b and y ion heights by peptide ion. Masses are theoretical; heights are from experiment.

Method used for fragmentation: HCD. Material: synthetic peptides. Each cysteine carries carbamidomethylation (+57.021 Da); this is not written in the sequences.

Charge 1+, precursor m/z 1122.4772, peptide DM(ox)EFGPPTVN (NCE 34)
133.061 [1] [y1]
232.129 [3] [y2]
263.070 [12] [b2]
392.112 [12] [b3]
430.230 [15] [y4]
527.282 [100] [y5]
539.181 [2] [b4]
584.304 [10] [y6]
596.202 [4] [b5]
693.255 [1] [b6]
731.372 [1] [y7]
891.355 [1] [b8]

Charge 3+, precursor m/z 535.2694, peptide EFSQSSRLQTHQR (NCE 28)
175.119 [2] [y1]
220.622 [1] [y3++]
271.146 [2] [y4++]
277.118 [6] [b2]
303.178 [2] [y2]
440.236 [3] [y3]
469.768 [3] [y7++]
513.284 [18] [y8++]
541.284 [8] [y4]
556.800 [62] [y9++]
620.829 [23] [y10++]
664.345 [100] [y11++]
669.343 [3] [y5]
737.879 [5] [y12++]

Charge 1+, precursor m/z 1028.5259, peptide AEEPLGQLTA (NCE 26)
191.103 [2] [y2]
201.087 [7] [b2]
304.187 [3] [y3]
330.130 [8] [b3]
427.182 [8] [b4]
432.245 [6] [y4]
489.267 [6] [y5]
540.266 [12] [b5]
597.288 [14] [b6]
699.404 [100] [y7]
725.346 [57] [b7]
828.446 [13] [y8]
838.430 [64] [b8]
939.478 [24] [b9]

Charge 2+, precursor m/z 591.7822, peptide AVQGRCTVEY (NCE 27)
171.113 [25] [b2]
182.081 [42] [y1]
299.171 [8] [b3]
311.124 [16] [y2]
387.190 [12] [b7++]
410.192 [2] [y3]
436.724 [5] [b8++]
501.245 [8] [b9++]
506.729 [16] [y8++]
512.294 [4] [b5]
556.264 [3] [y9++]
672.325 [3] [b6]
773.372 [28] [b7]
827.372 [3] [y6]
872.441 [100] [b8]
884.393 [40] [y7]
1001.483 [50] [b9]
1012.452 [44] [y8]

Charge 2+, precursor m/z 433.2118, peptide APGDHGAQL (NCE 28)
132.102 [7] [y1]
169.097 [8] [b2]
260.160 [5] [y2]
268.117 [5] [b6++]
303.635 [3] [b7++]
341.146 [3] [b4]
367.664 [13] [b8++]
388.219 [1] [y4]
397.693 [100] [y8++]
478.204 [3] [b5]
525.278 [6] [y5]
535.226 [11] [b6]
606.263 [7] [b7]
640.305 [3] [y6]
697.326 [31] [y7]
734.322 [9] [b8]
794.379 [11] [y8]

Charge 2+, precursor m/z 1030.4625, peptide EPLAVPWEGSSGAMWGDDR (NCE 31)
175.119 [8] [y1]
227.103 [2] [b2]
290.146 [17] [y2]
340.187 [5] [b3]
411.224 [27] [b4]
462.194 [4] [y4]
510.292 [13] [b5]
648.274 [4] [y5]
727.294 [1] [y13++]
775.820 [12] [y14++]
779.314 [4] [y6]
850.351 [1] [y7]
907.373 [4] [y8]
994.405 [5] [y9]
1081.437 [3] [y10]
1138.458 [20] [y11]
1267.501 [11] [y12]
1453.580 [5] [y13]
1550.633 [100] [y14]
1649.701 [6] [y15]
1720.738 [3] [y16]

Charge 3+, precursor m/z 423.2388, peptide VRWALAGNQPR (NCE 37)
136.589 [2] [y2++]
175.119 [36] [y1]
221.632 [2] [b3++]
256.177 [26] [b2]
257.150 [2] [b4++]
272.172 [47] [y2]
400.230 [17] [y3]
442.256 [19] [b3]
513.293 [100] [b4]
571.295 [89] [y5]
626.377 [49] [b5]
642.332 [67] [y6]
697.414 [7] [b6]
754.436 [8] [b7]
755.416 [7] [y7]
826.453 [1] [y8]
868.479 [4] [b8]

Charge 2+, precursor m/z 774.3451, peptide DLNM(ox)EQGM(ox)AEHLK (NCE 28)
147.113 [34] [y1]
229.118 [32] [b2]
260.197 [39] [y2]
343.161 [46] [b3]
397.256 [53] [y3]
490.197 [38] [b4]
526.298 [22] [y4]
597.336 [37] [y5]
603.268 [38] [y10++]
619.239 [22] [b5]
660.290 [100] [y11++]
716.832 [29] [y12++]
744.371 [15] [y6]
747.298 [12] [b6]
801.392 [85] [y7]
929.451 [54] [y8]
1058.494 [55] [y9]
1205.529 [10] [y10]
1401.577 [7] [b12]